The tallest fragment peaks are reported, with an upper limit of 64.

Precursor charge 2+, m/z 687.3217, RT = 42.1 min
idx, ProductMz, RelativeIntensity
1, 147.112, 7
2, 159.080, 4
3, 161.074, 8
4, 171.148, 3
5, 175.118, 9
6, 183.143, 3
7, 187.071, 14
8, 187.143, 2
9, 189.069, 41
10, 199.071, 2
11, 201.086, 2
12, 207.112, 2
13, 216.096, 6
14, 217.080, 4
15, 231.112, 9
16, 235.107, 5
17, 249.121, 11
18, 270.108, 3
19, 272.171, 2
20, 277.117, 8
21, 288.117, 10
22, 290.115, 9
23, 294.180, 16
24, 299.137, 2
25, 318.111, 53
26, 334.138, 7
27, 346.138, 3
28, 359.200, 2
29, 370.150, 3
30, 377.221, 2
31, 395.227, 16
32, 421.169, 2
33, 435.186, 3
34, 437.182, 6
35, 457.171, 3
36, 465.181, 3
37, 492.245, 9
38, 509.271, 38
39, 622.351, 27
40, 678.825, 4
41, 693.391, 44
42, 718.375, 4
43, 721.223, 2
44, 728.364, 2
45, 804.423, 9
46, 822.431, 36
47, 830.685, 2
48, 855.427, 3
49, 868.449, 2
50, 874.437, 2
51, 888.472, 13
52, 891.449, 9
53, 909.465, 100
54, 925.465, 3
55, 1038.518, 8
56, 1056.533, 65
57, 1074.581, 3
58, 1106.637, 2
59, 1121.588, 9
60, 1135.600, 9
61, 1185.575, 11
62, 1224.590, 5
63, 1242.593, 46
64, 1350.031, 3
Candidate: MGEFSEAINTFK, probability 99%
Modified residues: none
Monoisotopic mass: 1372.6333 Da
Mass error: -3.2 ppm
Explained intensity: 87%
Bond coverage: 11 of 11
Neutral mass: 1372.629 Da
Order taken from the database: none
Peak labels: y1 = 147.11; y2 = 294.18; y3 = 395.23; y4 = 509.27; y5 = 622.35; y6 = 693.39; y7 = 822.43; y8 = 909.47; y9 = 1056.53; y10 = 1185.58; y11 = 1242.59; b2 = 189.07; b3 = 318.11; b4 = 465.18; y3-18 = 377.22; y4-17 = 492.25; y7-18 = 804.42; y8-18 = 891.45; y9-18 = 1038.52; y11-18 = 1224.59; a2 = 161.07; a3 = 290.12; a4 = 437.18; internal GE = 187.07; internal SE-18 = 199.07; internal EA = 201.09; internal FS-28 = 207.11; internal NT = 216.10; internal SE = 217.08; internal TF-18 = 231.11; internal FS = 235.11; internal TF = 249.12; internal SEA-18 = 270.11; internal EF = 277.12; internal SEA = 288.12; internal GEF = 334.14; internal GEFS = 421.17; internal FSEA = 435.19

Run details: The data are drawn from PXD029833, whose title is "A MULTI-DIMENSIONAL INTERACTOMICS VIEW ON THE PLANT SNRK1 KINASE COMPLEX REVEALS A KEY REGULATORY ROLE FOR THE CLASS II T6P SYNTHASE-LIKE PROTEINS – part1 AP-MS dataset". The sample originates from Arabidopsis thaliana. Proteolytic enzyme: trypsin.